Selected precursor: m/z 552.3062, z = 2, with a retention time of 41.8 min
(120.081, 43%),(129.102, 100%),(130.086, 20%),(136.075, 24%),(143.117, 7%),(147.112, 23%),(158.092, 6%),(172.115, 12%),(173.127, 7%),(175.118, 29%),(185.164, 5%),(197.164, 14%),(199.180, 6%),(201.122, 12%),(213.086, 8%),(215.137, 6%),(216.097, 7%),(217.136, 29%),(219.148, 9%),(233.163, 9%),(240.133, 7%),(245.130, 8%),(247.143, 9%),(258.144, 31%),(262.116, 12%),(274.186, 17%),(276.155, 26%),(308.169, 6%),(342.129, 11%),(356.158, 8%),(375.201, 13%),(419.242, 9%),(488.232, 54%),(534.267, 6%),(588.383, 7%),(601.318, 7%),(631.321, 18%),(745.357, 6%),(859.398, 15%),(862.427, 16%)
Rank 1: KIFNIPDEK
Probability correct: 99%
PTMs: none | Theoretical neutral mass: 1102.6023 Da | Mass error: -4.0 ppm | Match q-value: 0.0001 | Neutral mass: 1102.598 Da | Stretches of unproven order: K1-I2, F3-N4, P6-D7
Assigned peaks:
(120.081, 43%) = F immonium,(129.102, 100%) = y1-H2O,(130.086, 20%) = y1-NH3,(136.075, 24%) = none,(143.117, 7%) = none,(147.112, 23%) = y1,(158.092, 6%) = none,(172.115, 12%) = none,(173.127, 7%) = none,(175.118, 29%) = none,(185.164, 5%) = none,(197.164, 14%) = none,(199.180, 6%) = none,(201.122, 12%) = none,(213.086, 8%) = none,(215.137, 6%) = none,(216.097, 7%) = none,(217.136, 29%) = none,(219.148, 9%) = none,(233.163, 9%) = none,(240.133, 7%) = none,(245.130, 8%) = none,(247.143, 9%) = none,(258.144, 31%) = y2-H2O,(262.116, 12%) = none,(274.186, 17%) = none,(276.155, 26%) = y2,(308.169, 6%) = none,(342.129, 11%) = int. PDE,(356.158, 8%) = none,(375.201, 13%) = int. IFN,(419.242, 9%) = none,(488.232, 54%) = y4,(534.267, 6%) = none,(588.383, 7%) = none,(601.318, 7%) = y5,(631.321, 18%) = none,(745.357, 6%) = none,(859.398, 15%) = none,(862.427, 16%) = y7

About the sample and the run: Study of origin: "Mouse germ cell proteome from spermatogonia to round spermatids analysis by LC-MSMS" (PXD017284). The sample analysed here came from Mus musculus. Sample conditions: material: male germ cells; fraction: fraction 3. Digestion of the proteins employed trypsin. Mass spectrometer Q Exactive HF, fragmentation HCD.